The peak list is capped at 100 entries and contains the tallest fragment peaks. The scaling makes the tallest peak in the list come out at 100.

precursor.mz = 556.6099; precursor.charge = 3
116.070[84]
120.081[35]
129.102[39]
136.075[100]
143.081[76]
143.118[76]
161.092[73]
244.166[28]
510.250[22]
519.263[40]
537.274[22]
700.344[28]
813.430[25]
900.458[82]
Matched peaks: y5 = 537.274 | y6 = 700.344 | y7 = 813.430 | y8 = 900.458 | y9^2 = 519.263 | a2 = 161.092 | immonium F = 120.081 | immonium Y = 136.075
Call: STGNSALHSLYSGFAR
Estimated confidence: 0.90
Mods: none
Calculated monoisotopic mass: 1666.8063 Da
Mass error: +0.9 ppm
Share of listed intensity explained: 55%
Backbone bonds with an ion: 5 of 15
Source protein: Aggrecan core protein (CELE_T23E7.2, Q8MXJ1)
Stretches of unproven order: S1-L7, S12-R16

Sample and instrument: Taxonomy: Caenorhabditis elegans. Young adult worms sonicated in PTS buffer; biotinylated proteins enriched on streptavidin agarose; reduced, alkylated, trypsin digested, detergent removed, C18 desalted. Sample conditions: material: whole animals, neuronal proteins labelled by TurboID; genotype: pkc-1(nj3) loss of function; pan-neuronal TurboID; time: young adult; extract: streptavidin-enriched proteins, total peptides. Digest: trypsin. The instrument was Q Exactive HF, and the fragmentation method was HCD.